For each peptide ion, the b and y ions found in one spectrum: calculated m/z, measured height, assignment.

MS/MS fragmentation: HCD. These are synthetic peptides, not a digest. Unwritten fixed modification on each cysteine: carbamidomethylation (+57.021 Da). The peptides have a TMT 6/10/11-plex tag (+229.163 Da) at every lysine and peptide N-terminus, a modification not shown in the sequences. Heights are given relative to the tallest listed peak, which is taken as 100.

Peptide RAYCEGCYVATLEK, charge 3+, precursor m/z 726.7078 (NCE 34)
<peaks>
[645.284,100] b8(2+)
[790.487,87] y5
[505.318,78] y2
[563.752,68] b7(2+)
[719.450,64] y4
[376.276,59] y1
[618.402,49] y3
[730.337,45] b10(2+)
[889.556,22] y6
[780.860,17] b11(2+)
[455.226,14] b5(2+)
[1289.560,13] b8
[483.737,9] b6(2+)
[1126.497,9] b7
[837.402,4] b12(2+)
[1052.619,4] y7
[386.271,3] b1
[909.445,3] b5
[966.466,3] b6
[1388.629,3] b9
[1459.666,3] b10
</peaks>

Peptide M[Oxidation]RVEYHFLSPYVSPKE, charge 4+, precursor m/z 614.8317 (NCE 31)
<peaks>
[602.371,100] y3
[689.403,81] y4
[704.866,62] b9(2+)
[834.924,52] b11(2+)
[301.689,46] y3(2+)
[661.350,30] b8(2+)
[345.205,25] y4(2+)
[502.597,24] b10(3+)
[604.808,21] b7(2+)
[505.318,18] y2
[788.472,17] y5
[531.274,15] b6(2+)
[470.246,13] b9(3+)
[556.952,13] b11(3+)
[884.458,8] b12(2+)
[618.985,7] b13(3+)
[524.797,6] y7(2+)
[148.060,5] y1
[403.541,4] b7(3+)
[753.392,4] b10(2+)
[927.974,4] b13(2+)
[589.974,3] b12(3+)
[441.236,2] b8(3+)
[951.535,2] y6
[354.518,1] b6(3+)
[651.336,1] b14(3+)
</peaks>

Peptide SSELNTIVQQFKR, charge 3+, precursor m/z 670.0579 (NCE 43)
<peaks>
[533.277,100] b3
[760.404,66] b5
[175.119,61] y1
[646.361,59] b4
[861.452,49] b6
[317.202,29] b1
[1034.631,22] y6
[404.234,19] b2
[935.562,17] y5
[974.536,15] b7
[917.527,13] b12(2+)
[807.504,10] y4
[517.819,9] y6(2+)
[679.445,9] y3
[738.448,8] y10(2+)
[1147.715,8] y7
[1073.604,7] b8
[1362.806,7] y9
[624.885,6] y8(2+)
[1248.763,6] y8
[468.285,5] y5(2+)
[532.377,5] y2
[574.361,5] y7(2+)
[681.906,5] y9(2+)
[846.486,4] y12(2+)
[340.226,3] y3(2+)
[266.692,2] y2(2+)
[802.970,2] y11(2+)
[1201.663,2] b9
</peaks>